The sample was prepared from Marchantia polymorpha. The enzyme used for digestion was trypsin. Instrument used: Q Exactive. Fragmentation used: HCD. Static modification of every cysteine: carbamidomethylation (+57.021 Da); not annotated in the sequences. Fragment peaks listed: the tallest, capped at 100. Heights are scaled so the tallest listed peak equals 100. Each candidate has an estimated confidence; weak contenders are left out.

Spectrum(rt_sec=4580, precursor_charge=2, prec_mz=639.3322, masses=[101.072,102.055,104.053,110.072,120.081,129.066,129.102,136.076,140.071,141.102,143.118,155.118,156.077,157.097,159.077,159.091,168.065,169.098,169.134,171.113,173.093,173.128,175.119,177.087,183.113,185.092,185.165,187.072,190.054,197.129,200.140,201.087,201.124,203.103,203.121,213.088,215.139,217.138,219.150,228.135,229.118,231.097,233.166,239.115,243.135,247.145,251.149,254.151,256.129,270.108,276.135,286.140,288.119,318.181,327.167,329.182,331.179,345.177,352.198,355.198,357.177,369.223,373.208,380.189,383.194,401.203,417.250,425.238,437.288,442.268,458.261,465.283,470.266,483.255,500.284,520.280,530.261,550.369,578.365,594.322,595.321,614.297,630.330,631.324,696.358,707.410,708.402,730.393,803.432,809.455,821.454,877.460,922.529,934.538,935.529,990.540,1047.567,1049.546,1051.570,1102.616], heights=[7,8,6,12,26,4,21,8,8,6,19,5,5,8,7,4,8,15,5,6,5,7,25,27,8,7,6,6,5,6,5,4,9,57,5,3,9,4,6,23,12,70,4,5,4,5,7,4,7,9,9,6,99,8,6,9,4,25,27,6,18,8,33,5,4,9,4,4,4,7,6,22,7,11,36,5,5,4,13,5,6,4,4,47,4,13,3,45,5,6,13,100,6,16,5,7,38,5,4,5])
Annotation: 102.055 (immonium E), 104.053 (immonium M), 120.081 (immonium F), 143.118 (int(GI-CO)), 159.077 (int(EG-CO)), 169.134 (int(PV-CO)), 171.113 (int(GI)), 175.119 (y1), 187.072 (int(EG)), 197.129 (int(PV)), 201.124 (int(VE-CO)), 203.103 (a2), 213.088 (b2-H2O), 219.150 (int(FV-CO)), 229.118 (int(VE)), 231.097 (b2), 247.145 (int(FV)), 270.108 (b3-H2O), 288.119 (b3), 318.181 (int(GIF)), 373.208 (a4), 383.194 (b4-H2O), 401.203 (b4), 417.250 (int(GIFV)), 483.255 (y4-NH3), 500.284 (y4), 530.261 (b5-H2O), 614.297 (y5-NH3), 630.330 (precursor-H2O++), 631.324 (y5), 730.393 (y6), 877.460 (y7), 990.540 (y8), 1047.567 (y9)
Suggested sequence: TEGIFVMPVER [99%]
Mods: none
Molecular formula: C57H92N14O17S
Monoisotopic mass: 1276.6486 Da
Explained intensity: 57%
Bonds covered: 7 of 10
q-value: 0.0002
Measured neutral mass: 1276.650 Da
Order not shown by the fragments: T1-E2, P8-E10